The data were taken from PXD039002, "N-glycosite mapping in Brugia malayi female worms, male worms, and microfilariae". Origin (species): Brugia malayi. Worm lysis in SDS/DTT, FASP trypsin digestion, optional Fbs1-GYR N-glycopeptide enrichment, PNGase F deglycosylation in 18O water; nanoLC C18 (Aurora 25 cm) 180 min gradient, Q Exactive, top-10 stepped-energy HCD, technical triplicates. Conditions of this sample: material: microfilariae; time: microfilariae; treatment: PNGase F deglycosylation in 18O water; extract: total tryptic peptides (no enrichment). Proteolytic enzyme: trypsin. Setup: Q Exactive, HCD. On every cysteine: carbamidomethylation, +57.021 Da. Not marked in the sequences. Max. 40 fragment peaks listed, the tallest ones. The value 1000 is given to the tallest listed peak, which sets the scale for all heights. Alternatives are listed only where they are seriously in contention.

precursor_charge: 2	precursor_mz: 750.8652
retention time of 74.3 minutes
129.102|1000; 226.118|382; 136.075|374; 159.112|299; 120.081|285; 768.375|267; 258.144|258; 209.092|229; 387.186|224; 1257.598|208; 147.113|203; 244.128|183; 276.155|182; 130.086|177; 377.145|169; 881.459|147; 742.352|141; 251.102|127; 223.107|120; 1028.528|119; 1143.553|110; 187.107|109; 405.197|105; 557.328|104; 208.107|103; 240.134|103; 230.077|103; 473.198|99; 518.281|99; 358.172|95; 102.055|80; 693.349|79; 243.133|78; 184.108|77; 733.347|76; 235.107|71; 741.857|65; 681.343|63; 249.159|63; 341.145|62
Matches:
  DKNDFISYIEEK, 99%
Calculated monoisotopic mass: 1499.7144 Da
Precursor error: +1.0 ppm
Matched intensity: 83%
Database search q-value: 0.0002
Protein match: Thioredoxin-related transmembrane protein 1 (bma-dpy-11, A0A0H5SEG0)
Residues: 112-123
Observed mass: 1499.716 Da
Fragment annotation: 102.06 E immonium, 120.08 F immonium, 129.10 y1-H2O, 130.09 y1-NH3, 136.08 Y immonium, 147.11 y1, 223.11 int. SY-CO, 226.12 b2-H2O, 230.08 int. ND, 243.13 int. IE, 244.13 b2, 251.10 int. SY, 258.14 y2-H2O, 276.16 y2, 341.15 b3-NH3, 358.17 b3, 377.15 int. NDF, 387.19 y3-H2O, 405.20 y3, 473.20 b4, 518.28 y4, 681.34 y5, 693.35 y11(2+), 733.35 b6, 741.86 prec-H2O(2+), 742.35 prec-NH3(2+), 768.38 y6, 881.46 y7, 1028.53 y8, 1143.55 y9, 1257.60 y10